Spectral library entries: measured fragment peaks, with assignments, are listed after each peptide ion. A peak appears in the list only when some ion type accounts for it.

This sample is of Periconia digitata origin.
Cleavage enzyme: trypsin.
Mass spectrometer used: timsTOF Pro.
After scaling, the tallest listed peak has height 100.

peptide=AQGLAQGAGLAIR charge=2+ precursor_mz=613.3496
257.120|6[b3] 288.198|2[y2] 313.182|2[int. LAQ] 342.209|6[y3-17] 353.181|5[b4-17]
359.235|3[y3] 370.204|10[b4] 413.245|3[a5] 441.242|6[b5] 472.327|2[y4]
529.339|22[y5] 552.274|9[b6-17] 569.303|12[b6] 600.378|10[y6] 626.328|4[b7]
657.400|71[y7] 680.338|3[b8-17] 697.360|6[b8] 768.428|6[y8-17] 785.457|76[y8]
839.465|5[y9-17] 856.496|94[y9] 867.472|3[b10] 969.579|16[y10] 1009.566|3[y11-17]
1026.600|100[y11] 1051.575|2[b12] 1154.652|12[y12] 1225.689|65[prec]
Conf.: high

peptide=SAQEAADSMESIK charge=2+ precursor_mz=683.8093
287.134|8[b3] 329.141|13[int. AQE] 416.172|38[b4] 469.203|18[b5-18] 476.266|33[y4]
487.208|15[b5] 604.767|35[y11^2] 674.816|12[prec-18^2] 694.335|23[y6] 809.370|37[y7]
880.407|98[y8] 891.352|13[b9] 951.440|66[y9] 1080.479|100[y10] 1208.534|35[y11]
1220.510|17[b12]
Conf.: high